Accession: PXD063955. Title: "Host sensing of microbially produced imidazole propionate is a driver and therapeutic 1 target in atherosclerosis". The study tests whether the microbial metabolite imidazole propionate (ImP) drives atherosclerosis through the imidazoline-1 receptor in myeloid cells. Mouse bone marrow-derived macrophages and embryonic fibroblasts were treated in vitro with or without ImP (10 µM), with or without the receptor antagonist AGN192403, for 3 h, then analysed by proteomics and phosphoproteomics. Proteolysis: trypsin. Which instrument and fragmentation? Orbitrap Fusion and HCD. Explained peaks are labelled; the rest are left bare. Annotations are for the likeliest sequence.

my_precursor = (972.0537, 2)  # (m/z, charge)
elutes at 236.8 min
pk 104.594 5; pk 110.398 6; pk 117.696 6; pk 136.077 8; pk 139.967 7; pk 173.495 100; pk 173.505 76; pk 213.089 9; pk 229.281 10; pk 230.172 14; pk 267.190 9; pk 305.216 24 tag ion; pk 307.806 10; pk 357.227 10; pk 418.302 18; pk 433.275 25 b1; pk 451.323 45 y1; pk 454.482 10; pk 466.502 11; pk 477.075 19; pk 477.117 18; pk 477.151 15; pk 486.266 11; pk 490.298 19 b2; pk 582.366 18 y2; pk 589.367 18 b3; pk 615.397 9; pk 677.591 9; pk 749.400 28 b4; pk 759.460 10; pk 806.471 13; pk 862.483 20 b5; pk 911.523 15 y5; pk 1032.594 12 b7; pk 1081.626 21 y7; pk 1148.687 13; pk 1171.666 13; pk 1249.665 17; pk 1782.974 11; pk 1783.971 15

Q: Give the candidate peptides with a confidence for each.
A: [+304.2071]-QGVC[+57.0215]IGLSEIMK[+304.2071] (99%)